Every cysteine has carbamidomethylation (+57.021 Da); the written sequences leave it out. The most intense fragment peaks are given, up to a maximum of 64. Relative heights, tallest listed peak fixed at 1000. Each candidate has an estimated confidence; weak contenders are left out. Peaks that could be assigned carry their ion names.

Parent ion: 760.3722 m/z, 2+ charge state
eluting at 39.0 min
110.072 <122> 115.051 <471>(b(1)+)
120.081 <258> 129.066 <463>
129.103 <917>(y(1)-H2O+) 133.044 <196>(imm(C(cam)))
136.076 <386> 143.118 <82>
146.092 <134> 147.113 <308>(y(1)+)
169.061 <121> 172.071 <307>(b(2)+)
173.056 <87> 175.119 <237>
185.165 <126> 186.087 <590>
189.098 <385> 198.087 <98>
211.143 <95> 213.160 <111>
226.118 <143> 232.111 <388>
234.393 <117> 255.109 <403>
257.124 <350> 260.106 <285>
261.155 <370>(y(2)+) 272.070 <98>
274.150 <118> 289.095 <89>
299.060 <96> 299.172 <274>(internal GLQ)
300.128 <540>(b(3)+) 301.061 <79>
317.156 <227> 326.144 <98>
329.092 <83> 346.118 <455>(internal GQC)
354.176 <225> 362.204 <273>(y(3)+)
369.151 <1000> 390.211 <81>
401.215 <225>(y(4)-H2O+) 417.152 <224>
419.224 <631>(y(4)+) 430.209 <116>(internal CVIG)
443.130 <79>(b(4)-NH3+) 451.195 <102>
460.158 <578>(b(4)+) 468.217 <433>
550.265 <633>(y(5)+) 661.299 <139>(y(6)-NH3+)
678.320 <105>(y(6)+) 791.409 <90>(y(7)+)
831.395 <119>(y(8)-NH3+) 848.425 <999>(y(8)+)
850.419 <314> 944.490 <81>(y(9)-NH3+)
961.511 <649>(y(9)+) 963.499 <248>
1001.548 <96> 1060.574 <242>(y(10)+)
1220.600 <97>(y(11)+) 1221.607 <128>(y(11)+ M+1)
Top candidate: [Carbamyl]-AGQCVIGLQMGTNK
Assignment confidence: 99%
Other candidates: none
PTMs: carbamylation on the N-terminus; Precursor mass error: +1.0 ppm; Matched intensity: 51%; Backbone bonds with an ion: 13 of 13; Protein match: Calponin-2 (CNN2, Q99439); Observed mass: 1518.730 Da

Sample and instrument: Sample origin: Homo sapiens. Recorded for this sample: material: lung tissue; clinical group: lung squamous cell carcinoma tumor; method: label-free LC-MS/MS, Q Exactive, basic reversed-phase fractionation; fraction: bRPLC fraction 09. The digest was prepared with trypsin. The spectra were recorded with HCD fragmentation.